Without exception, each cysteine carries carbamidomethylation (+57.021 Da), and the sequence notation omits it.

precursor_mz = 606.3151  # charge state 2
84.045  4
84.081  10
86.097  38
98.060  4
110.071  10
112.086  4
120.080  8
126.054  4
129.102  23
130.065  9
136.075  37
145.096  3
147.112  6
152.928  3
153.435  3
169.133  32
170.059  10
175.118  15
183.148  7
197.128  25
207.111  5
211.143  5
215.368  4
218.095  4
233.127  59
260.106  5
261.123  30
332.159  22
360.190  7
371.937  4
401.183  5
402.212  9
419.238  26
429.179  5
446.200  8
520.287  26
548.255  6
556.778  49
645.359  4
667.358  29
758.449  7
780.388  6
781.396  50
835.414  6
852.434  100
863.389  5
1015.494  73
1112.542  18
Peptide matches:
1. VPYANFTPFR | near certain
Calculated monoisotopic mass: 1210.6135 Da; Share of listed intensity explained: 76%; Cleavages seen: 8 of 9; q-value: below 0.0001; Protein: Probable NAD alcohol dehydrogenase (BATR1942_01965, A0ABN3Z5W8); Location: 136-145; Species: Bacillus atrophaeus; Order not fixed by the main ion series: P8-F9
Fragment matches: 112.086 is imm(R-NH3), 120.080 is imm(F), 136.075 is imm(Y), 169.133 is a2, 175.118 is y1, 197.128 is b2, 233.127 is internal PY-CO, 261.123 is internal PY, 332.159 is internal PYA, 360.190 is b3, 402.212 is y3-NH3, 419.238 is y3, 446.200 is internal PYAN, 520.287 is y4, 556.778 is y9++, 667.358 is y5, 781.396 is y6, 835.414 is y7-NH3, 852.434 is y7, 1015.494 is y8, 1112.542 is y9

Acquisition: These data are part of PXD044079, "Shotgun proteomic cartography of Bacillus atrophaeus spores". Organism of origin: Bacillus atrophaeus ATCC 9372. Conditions of this sample: strain: ATCC 9372; material: spores; extract: SDS-PAGE single band, trypsin digest. Proteins were proteolysed with trypsin. MS instrument: Q Exactive HF.